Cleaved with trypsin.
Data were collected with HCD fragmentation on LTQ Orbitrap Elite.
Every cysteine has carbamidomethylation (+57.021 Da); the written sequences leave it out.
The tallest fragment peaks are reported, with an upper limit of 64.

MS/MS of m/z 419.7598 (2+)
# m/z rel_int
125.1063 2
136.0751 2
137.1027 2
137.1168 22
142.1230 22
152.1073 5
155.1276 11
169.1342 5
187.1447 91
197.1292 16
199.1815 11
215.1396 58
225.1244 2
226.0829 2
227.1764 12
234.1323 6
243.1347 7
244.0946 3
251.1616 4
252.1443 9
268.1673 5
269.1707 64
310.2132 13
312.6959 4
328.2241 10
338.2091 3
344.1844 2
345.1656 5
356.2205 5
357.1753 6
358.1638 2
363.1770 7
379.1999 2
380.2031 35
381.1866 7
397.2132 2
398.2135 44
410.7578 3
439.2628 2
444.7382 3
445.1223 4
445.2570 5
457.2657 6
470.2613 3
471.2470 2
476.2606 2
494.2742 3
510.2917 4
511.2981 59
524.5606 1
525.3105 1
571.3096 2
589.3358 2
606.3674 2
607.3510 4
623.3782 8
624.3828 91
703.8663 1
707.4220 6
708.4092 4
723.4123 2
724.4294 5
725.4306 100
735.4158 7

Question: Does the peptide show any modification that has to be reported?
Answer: Yes, report a heavy SILAC label on K7.

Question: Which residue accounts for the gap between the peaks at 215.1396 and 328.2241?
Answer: The residue mass of leucine or isoleucine (L/I) is 113.0841, which matches the gap of 113.0845.

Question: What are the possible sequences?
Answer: ITLIENK[Label:13C(6)15N(2)] - 99%

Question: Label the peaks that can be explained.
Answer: y1 (155.13), y2 (269.17), y3 (398.21), y4 (511.30), y5 (624.38), y5^2 (312.70), y6 (725.43), b2 (215.14), b3 (328.22), y1-18 (137.12), y2-18 (251.16), y2-17 (252.14), y3-18 (380.20), y3-17 (381.19), y4-17 (494.27), y5-18 (606.37), y5-17 (607.35), y6-18 (707.42), y6-17 (708.41), b2-18 (197.13), b3-18 (310.21), a2 (187.14), precursor-18^2 (410.76), int LI-28 (199.18), int IE-18 (225.12), int EN-18 (226.08), int LI (227.18), int IE (243.13), int EN (244.09), int LIE-18 (338.21), int LIE (356.22), int IEN (357.18), int TLIE (457.27), int LIEN (470.26)

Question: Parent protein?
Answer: GTP cyclohydrolase 1 (folE, P0A6T7), residues 87 to 93.

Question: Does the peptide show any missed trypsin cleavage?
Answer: Missed sites: 0.

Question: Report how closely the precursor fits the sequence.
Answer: Error -0.1 ppm vs. calculated m/z 419.7598.